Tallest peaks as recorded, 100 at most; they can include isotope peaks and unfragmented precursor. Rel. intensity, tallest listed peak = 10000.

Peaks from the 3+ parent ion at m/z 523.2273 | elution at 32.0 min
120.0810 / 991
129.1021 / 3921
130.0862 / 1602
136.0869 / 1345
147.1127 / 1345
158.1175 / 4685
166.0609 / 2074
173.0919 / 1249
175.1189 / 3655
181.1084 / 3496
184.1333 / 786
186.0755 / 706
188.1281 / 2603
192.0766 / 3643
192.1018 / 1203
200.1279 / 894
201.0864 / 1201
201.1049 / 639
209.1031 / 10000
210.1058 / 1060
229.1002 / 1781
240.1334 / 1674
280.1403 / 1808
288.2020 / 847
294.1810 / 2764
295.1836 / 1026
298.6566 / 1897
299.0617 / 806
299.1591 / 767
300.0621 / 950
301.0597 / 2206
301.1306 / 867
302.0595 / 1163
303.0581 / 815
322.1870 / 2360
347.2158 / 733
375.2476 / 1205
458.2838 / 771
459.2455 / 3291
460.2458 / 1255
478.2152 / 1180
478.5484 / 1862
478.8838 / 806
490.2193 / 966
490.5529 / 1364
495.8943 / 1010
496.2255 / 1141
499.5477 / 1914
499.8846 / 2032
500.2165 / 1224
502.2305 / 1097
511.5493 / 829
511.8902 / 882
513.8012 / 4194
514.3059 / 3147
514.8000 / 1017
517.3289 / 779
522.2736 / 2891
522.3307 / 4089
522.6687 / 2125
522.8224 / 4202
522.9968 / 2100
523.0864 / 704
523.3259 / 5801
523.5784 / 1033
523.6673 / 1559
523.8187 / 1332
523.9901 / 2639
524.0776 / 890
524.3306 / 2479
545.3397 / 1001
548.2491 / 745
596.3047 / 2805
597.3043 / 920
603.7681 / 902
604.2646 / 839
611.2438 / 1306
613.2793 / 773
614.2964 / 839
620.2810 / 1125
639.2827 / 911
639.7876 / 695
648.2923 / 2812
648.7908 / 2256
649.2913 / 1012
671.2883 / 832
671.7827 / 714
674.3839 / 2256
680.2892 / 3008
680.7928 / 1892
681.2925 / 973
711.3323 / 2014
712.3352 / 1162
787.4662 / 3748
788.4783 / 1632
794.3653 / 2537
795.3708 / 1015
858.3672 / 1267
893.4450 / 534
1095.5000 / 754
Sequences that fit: {"AHAEDSVM(ox)DHHFR": "99%"}
Molecular formula: C65H94N22O22S
Calculated mass: 1566.6634 Da
Precursor error: -2.1 ppm
Peak annotations:
ion	m/z
y1+	175.1189
y2+	322.1870
y3+	459.2455
y4+	596.3047
y4++	298.6566
y5+	711.3323
y6+	858.3672
y11++	680.2892
y12+++	499.5477
b2+	209.1031
b3+	280.1403
b6+	611.2438
y6-CH4SO+	794.3653
y9-CH4SO+	1095.5000
y11-CH4SO++	648.2923
y11-H2O++	671.2883
a2+	181.1084
Imm-F	120.0810
b2+ 13C	210.1058
y4++ 13C	299.1591
y3+ 13C	460.2458
y12+++ 13C	499.8846
y12+++ 13C2	500.2165
y4+ 13C	597.3043
y11-CH4SO++ 13C	648.7908
y11-CH4SO++ 13C2	649.2913
y11++ 13C	680.7928
y11++ 13C2	681.2925
y5+ 13C	712.3352
y6-CH4SO+ 13C	795.3708

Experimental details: This one is from Homo sapiens. The sample: run type: fraction series; strain: HEK293; material: cells; dose: 250 µg peptide; fraction: 05. Fragmentation type: HCD.